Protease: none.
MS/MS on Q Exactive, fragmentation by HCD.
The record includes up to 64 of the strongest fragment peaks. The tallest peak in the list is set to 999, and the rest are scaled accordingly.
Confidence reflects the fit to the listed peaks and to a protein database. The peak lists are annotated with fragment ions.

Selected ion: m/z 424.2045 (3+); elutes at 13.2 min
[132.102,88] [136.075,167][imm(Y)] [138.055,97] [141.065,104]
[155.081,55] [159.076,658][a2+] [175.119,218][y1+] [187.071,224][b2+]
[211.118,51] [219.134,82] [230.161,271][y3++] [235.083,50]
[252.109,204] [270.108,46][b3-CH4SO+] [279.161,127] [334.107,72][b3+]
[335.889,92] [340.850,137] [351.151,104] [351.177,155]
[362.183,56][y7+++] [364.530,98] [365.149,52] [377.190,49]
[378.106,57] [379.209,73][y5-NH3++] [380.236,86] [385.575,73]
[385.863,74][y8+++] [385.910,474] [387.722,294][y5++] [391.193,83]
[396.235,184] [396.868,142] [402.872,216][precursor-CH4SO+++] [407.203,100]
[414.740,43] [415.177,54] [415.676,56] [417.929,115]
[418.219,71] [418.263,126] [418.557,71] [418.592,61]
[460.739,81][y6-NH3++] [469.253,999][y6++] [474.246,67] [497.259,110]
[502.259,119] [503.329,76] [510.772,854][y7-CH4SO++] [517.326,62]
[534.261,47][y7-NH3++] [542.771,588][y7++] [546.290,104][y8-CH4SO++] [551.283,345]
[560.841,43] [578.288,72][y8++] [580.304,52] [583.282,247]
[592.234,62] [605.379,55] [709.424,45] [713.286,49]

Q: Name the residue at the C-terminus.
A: Arginine [R].

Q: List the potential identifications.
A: DAM[Oxidation]YWEKRR
Chance of being right: 99%